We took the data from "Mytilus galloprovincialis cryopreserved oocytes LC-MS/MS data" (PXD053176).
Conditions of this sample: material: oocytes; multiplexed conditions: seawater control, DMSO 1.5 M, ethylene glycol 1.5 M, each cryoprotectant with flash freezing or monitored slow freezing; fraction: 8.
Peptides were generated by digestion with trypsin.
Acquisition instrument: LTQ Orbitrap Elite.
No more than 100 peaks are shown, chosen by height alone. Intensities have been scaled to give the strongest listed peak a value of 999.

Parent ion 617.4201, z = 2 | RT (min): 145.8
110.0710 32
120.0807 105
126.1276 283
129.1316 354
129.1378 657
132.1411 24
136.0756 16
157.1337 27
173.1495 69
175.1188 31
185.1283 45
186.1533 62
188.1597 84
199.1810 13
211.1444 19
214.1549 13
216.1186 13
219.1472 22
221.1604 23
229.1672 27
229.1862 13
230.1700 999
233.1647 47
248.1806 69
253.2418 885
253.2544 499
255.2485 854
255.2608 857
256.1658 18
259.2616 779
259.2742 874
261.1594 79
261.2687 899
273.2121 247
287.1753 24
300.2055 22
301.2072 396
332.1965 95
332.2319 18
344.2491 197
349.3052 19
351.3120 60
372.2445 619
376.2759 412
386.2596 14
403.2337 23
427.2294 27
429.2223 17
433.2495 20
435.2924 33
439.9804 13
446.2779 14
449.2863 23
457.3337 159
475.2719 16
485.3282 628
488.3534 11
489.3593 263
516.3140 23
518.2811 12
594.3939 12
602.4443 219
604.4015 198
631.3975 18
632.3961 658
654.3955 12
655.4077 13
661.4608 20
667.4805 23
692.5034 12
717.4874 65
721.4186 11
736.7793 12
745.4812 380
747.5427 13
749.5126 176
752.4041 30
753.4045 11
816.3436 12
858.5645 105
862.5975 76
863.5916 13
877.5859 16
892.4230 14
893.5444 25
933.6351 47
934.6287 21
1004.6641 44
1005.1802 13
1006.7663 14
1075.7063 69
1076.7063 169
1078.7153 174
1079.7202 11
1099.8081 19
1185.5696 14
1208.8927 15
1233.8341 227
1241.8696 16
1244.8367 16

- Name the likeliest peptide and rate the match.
  #1 (tmt)-AALFLIK(tmt) - 0.99

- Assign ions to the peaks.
  immonium F 120.0807 | reporter 126.1276 | reporter 129.1316 | reporter 129.1378 | cleaved tag 230.1700 | a1 273.2121 | b1 301.2072 | internal-ALF 332.1965 | a2 344.2491 | b2 372.2445 | y1 376.2759 | a3 457.3337 | b3 485.3282 | y2 489.3593 | y3 602.4443 | a4 604.4015 | b4 632.3961 | a5 717.4874 | b5 745.4812 | y4 749.5126 | b6 858.5645 | y5 862.5975 | y6 933.6351 | precursor 1233.8341

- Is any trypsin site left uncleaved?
  No, none.

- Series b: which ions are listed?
  b1, b2, b3, b4, b5 and b6.